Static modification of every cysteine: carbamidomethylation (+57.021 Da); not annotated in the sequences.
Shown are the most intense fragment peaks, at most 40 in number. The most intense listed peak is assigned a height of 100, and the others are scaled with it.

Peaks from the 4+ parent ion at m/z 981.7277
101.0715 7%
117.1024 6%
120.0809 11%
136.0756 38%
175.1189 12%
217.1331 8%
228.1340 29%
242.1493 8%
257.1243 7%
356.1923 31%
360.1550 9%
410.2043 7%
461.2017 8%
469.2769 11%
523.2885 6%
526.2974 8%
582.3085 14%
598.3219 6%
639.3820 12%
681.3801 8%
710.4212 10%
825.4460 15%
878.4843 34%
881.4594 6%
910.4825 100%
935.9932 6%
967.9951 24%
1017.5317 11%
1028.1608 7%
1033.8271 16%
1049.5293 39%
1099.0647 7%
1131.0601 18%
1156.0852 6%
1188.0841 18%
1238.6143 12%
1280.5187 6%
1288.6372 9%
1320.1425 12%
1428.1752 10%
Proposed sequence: VQQLGLADPFDTYTNYYDPNLRPM(ox)TLAEVGAAAHR
Confidence: confident
Formula: C174H263N47O55S | Theoretical neutral mass: 3922.8948 Da | Error: -3.3 ppm | Explained intensity: 91% | Bonds covered: 19 of 34 | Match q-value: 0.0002
Assignments:
- y17^2+, 910.4825
- y19^2+, 1049.5293
- immonium Y, 136.0756
- y17-CH4SO^2+, 878.4843
- b3, 356.1923
- b2, 228.1340
- y18^2+, 967.9951
- y20^2+, 1131.0601
- y21^2+, 1188.0841
- y27^3+, 1033.8271
- b8, 825.4460
- y6, 582.3085
- b6, 639.3820
- y22^2+, 1238.6143
- y23^2+, 1320.1425
- y1, 175.1189
- y19-CH4SO^2+, 1017.5317
- immonium F, 120.0809
- b4, 469.2769
- b7, 710.4212
- y25^2+, 1428.1752
- int DPF, 360.1550
- int PFDT, 461.2017
- int QL, 242.1493
- y7, 681.3801
- b5, 526.2974
- int QQ, 257.1243
- y20-CH4SO^2+, 1099.0647
- immonium Q, 101.0715
- y18-CH4SO^2+, 935.9932
- y9, 881.4594
- y21-CH4SO^2+, 1156.0852

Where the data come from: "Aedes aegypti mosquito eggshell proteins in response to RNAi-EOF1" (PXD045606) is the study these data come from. In terms of species, the sample is from Aedes aegypti aegypti. Aedes aegypti females were injected with dsRNA against eggshell organizing factor 1 (EOF1) or a firefly luciferase control, then blood fed. Eggshells from mature follicles were isolated and their proteins compared by proteomics to find proteins changed by EOF1 knockdown. Recorded for this sample: material: eggshell from mature ovarian follicles; extract: 6 M guanidine hydrochloride extraction, gel band; time: 4 days after blood meal. Digestion was done with trypsin. The mass spectrometer was Q Exactive Plus.